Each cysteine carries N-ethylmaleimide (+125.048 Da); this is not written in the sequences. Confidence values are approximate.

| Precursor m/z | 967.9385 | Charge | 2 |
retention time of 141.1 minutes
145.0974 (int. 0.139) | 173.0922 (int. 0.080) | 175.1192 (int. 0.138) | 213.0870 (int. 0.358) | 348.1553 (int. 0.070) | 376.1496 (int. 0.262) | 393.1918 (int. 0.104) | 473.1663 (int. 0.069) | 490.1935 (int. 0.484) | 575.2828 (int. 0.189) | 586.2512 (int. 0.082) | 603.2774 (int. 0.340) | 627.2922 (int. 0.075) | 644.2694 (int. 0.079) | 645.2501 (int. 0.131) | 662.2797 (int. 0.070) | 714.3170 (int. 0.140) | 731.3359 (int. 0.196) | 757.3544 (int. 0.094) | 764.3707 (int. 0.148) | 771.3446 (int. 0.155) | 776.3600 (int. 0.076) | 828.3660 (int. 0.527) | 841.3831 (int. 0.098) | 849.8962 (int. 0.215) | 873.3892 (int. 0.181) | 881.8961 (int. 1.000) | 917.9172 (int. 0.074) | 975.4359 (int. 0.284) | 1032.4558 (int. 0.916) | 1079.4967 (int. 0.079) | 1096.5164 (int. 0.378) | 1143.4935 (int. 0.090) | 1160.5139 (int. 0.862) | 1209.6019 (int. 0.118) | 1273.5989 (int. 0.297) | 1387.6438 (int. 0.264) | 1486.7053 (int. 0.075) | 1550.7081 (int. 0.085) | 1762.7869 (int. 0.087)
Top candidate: TAPDYNIQGFGGSSFAM(ox)R - 0.99
Calculated mass: 1933.8629 Da
Error: -0.2 ppm
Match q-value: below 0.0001
Neutral mass: 1933.862 Da
Identified fragments:
175.1192: y1
393.1918: y3
627.2922: y5
771.3446: y7
828.3660: y8
975.4359: y9
1032.4558: y10
1160.5139: y11
1273.5989: y12
1387.6438: y13
1550.7081: y14
1762.7869: y16
881.8961: y16++
173.0922: b2
662.2797: b6
764.3707: y8-CH4SO
1096.5164: y11-CH4SO
1143.4935: y11-NH3
1209.6019: y12-CH4SO
1486.7053: y14-CH4SO
849.8962: y16-CH4SO++
873.3892: y16-NH3++
644.2694: b6-H2O
645.2501: b6-NH3
757.3544: b7-H2O
145.0974: a2
213.0870: int. PD
376.1496: int. PDY
490.1935: int. PDYN
603.2774: int. PDYNI
731.3359: int. PDYNIQ

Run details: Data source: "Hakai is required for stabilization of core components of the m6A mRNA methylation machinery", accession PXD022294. Origin (species): Drosophila melanogaster. Experimental condition: strain: S2R+; material: cells; genotype: control knockdown (lacZ dsRNA). The peptides result from digestion with trypsin. The fragmentation method was HCD, and the measurements were made on Q Exactive Plus.